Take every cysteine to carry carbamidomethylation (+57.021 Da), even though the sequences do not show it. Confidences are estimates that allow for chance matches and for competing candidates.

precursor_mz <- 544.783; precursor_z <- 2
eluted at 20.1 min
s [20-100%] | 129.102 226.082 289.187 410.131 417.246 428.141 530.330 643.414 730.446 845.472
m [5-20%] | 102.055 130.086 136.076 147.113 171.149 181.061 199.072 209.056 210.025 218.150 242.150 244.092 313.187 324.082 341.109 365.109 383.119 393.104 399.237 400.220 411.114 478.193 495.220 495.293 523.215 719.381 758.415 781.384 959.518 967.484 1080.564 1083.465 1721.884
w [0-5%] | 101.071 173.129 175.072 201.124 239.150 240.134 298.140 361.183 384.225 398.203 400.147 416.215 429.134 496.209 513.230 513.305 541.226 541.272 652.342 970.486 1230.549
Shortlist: {"ENDSILQAAK": "99%"}
Modifications: none
Calculated mass: 1087.5510 Da
Intensity explained: 65%
Cleavages seen: 9 of 9
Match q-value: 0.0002
Protein: CBS domain containing protein (ACA1_246090, L8GMN2)
Location: 20-29
Protein's organism: Acanthamoeba castellanii
Assigned peaks: 101.071 imm(Q) | 102.055 a1 | 129.102 y1-H2O | 130.086 y1-NH3 | 147.113 y1 | 201.124 y2-NH3 | 218.150 y2 | 226.082 b2-H2O | 242.150 int LQ | 244.092 b2 | 289.187 y3 | 313.187 int LQA | 341.109 b3-H2O | 384.225 int LQAA | 399.237 y4-H2O | 400.220 y4-NH3 | 417.246 y4 | 428.141 b4-H2O | 513.305 y5-NH3 | 530.330 y5 | 541.226 b5-H2O | 643.414 y6 | 730.446 y7 | 845.472 y8 | 959.518 y9

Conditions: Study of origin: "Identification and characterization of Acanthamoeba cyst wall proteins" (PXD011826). The biological source of the sample is Acanthamoeba castellanii str. Neff. Proteolysis: trypsin.